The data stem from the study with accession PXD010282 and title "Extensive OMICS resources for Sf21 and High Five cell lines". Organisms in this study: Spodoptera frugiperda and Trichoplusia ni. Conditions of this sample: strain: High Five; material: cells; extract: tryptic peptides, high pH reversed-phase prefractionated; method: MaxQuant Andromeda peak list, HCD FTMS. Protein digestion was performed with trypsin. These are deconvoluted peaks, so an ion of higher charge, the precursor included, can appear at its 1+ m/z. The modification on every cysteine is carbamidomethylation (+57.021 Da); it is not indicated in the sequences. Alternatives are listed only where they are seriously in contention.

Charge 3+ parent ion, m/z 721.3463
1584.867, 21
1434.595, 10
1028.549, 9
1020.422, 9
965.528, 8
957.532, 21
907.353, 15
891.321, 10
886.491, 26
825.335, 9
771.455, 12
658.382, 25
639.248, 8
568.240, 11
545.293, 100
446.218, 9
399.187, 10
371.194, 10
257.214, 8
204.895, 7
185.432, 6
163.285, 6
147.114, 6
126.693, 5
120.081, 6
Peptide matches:
1. QFHM[+15.9949]TDMLNAADIIPSDVK: likely, 70%
2. QFHMTDM[+15.9949]LNAADIIPSDVK: unlikely, 30%
These differ only in where the modification sits.
Source protein: Ribonuclease Oy (LOC113497283, A0A7E5VW61)
Taxon: Trichoplusia ni
Assignments, assuming the first:
545.293 → y5
886.491 → y8
658.382 → y6
957.532 → y9
907.353 → b7
771.455 → y7
371.194 → int(AADI)
399.187 → int(PSDV)
1028.549 → y10
1020.422 → b8
147.114 → y1
120.081 → imm F